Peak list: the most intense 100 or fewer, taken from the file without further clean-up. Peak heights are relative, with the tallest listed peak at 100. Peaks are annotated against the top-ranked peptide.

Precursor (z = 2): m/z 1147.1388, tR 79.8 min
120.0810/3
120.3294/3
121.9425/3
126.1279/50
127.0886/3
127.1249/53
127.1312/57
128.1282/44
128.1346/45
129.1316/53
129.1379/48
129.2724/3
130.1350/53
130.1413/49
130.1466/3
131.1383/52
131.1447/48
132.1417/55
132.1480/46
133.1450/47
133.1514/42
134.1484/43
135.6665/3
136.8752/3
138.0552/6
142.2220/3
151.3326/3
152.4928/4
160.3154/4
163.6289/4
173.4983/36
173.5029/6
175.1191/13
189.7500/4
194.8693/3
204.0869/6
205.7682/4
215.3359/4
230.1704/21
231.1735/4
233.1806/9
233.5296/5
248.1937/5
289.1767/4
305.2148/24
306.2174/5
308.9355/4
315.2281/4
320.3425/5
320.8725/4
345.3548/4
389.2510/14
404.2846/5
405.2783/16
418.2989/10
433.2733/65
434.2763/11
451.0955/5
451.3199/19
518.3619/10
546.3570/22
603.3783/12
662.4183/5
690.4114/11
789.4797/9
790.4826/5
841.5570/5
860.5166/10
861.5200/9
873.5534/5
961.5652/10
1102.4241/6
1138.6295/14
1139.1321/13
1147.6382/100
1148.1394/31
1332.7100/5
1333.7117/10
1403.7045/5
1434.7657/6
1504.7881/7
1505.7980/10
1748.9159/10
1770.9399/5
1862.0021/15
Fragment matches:
* 175.1191 = y1
* 389.2510 = y3
* 1332.7100 = y12
* 1504.7881 = y14
* 433.2733 = b1
* 546.3570 = b2
* 603.3783 = b3
* 690.4114 = b4
* 789.4797 = b5
* 860.5166 = b6
* 961.5652 = b7
* 405.2783 = a1
* 518.3619 = a2
* 662.4183 = a4
* 1138.6295 = precursor-NH3²⁺
* 305.2148 = cleaved tag
* 126.1279 = reporter ion
* 127.1249 = reporter ion
* 127.1312 = reporter ion
* 128.1282 = reporter ion
* 128.1346 = reporter ion
* 129.1316 = reporter ion
* 129.1379 = reporter ion
* 130.1350 = reporter ion
* 130.1413 = reporter ion
* 130.1466 = reporter ion
* 131.1383 = reporter ion
* 131.1447 = reporter ion
* 132.1417 = reporter ion
* 132.1480 = reporter ion
* 133.1450 = reporter ion
* 133.1514 = reporter ion
* 134.1484 = reporter ion
* 306.2174 = cleaved tag+i
* 434.2763 = b1+i
* 790.4826 = b5+i
* 861.5200 = b6+i
* 1139.1321 = precursor-NH3²⁺+i
* 1505.7980 = y14+i
Candidate: [TMTpro]-QLGSVATGSTLQQSLELTR (confidence 99%)
PTMs: a TMTpro tag on the N-terminus; Formula: C91[13C]7H170N26[15N]2O34; Calculated monoisotopic mass: 2292.2610 Da; Precursor error: +0.9 ppm; Intensity explained: 73%; Backbone bonds with an ion: 9 of 18; Neutral mass: 2292.263 Da

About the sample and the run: Biological source: Rattus norvegicus. Sample details: material: whole brain. Digestion: trypsin. Acquired on Orbitrap Fusion with HCD.